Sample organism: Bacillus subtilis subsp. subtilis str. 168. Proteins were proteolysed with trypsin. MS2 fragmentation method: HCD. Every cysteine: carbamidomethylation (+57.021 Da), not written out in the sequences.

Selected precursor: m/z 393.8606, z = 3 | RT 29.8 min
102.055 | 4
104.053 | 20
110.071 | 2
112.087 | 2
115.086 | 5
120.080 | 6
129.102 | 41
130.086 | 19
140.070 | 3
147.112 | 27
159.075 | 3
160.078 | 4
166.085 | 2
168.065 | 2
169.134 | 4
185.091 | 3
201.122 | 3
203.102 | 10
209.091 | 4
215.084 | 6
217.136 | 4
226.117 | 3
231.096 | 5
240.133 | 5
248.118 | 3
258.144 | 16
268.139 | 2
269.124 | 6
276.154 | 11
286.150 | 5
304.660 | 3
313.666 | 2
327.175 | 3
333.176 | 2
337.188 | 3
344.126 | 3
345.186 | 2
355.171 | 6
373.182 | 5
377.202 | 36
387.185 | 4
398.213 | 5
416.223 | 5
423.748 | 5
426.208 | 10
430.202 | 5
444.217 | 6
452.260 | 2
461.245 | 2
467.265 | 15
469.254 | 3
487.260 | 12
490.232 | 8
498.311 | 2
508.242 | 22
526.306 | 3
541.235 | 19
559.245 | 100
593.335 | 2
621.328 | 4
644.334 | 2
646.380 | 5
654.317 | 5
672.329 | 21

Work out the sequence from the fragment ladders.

Charge 3+ and m/z 393.8606 put the neutral mass of the precursor at 1178.560 Da.

Beginning at water plus a proton (19.018), read the y ions from the C-terminus:
y1 147.112: +128.094 = K
y2 276.154: +129.042 = E
y3 377.202: +101.048 = T
y4 508.242: +131.040 = M
y5 621.328: +113.086 = L/I
Subtracting the last y ion from MH+: 558.24 = an open gap

Series: b; read from: N-terminus; start: a proton (1.007):
b2 286.150: +285.143 = a gap (could be E + R, or V + W, in either order)
b3 373.182: +87.032 = S
b4 444.217: +71.035 = A
b5 559.245: +115.028 = D
b6 672.329: +113.084 = L/I

That gives [285.143]SADLMTEK; these steps do not settle the rest. L = Leu or Ile.

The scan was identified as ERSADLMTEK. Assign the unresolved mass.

285.143 = ER (calculated 285.144)
The whole peptide comes to 1178.560 Da, against 1178.560 measured.

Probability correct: 99%
Matched peaks: y1 at 147.112; y2 at 276.154; y3 at 377.202; y4 at 508.242; y5 at 621.328; b2 at 286.150; b3 at 373.182; b4 at 444.217; b5 at 559.245; b6 at 672.329; y1-18 at 129.102; y1-17 at 130.086; y2-18 at 258.144; y4-18 at 490.232; b2-18 at 268.139; b2-17 at 269.124; b3-18 at 355.171; b4-18 at 426.208; b5-18 at 541.235; b6-18 at 654.317; a1 at 102.055; a3 at 345.186; a4 at 416.223; a6 at 644.334; int SA at 159.075; int TE-28 at 203.102; int TE at 231.096; int SADL at 387.185; int RSAD at 430.202; Imm-M at 104.053; Imm-R-17 at 112.087